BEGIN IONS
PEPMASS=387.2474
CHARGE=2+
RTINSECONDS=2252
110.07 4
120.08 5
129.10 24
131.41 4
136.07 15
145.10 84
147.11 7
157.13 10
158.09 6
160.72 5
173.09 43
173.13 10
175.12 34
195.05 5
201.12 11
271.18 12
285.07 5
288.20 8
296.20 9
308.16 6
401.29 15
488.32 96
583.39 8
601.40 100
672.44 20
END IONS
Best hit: TAISLLR (near certain)
Mods: none
Monoisotopic mass: 772.4807 Da
Precursor mass error: -0.6 ppm
Share of listed intensity explained: 82%
Bond coverage: 6 of 6
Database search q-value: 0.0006
Protein's organism: Homo sapiens
Stretches of unproven order: none
Fragment matches: y1+ +R at 175.12, y2+ +L at 288.20, y3+ +L at 401.29, y4+ +S at 488.32, y5+ +I at 601.40, y6+ +A at 672.44, b2+ +TA at 173.09, y1-NH3+ at 158.09, y2-NH3+ at 271.18, y5-H2O+ at 583.39, a2+ at 145.10, internal IS-CO at 173.13, internal IS at 201.12

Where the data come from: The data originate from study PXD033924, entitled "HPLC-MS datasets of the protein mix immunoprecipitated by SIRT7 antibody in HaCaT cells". The biological material was derived from Homo sapiens. Sample conditions: strain: HaCaT; material: keratinocyte cell lysate; medium: DMEM with 10% fetal bovine serum. Digestion was done with trypsin. MS2 spectra: HCD, acquired on Orbitrap Fusion.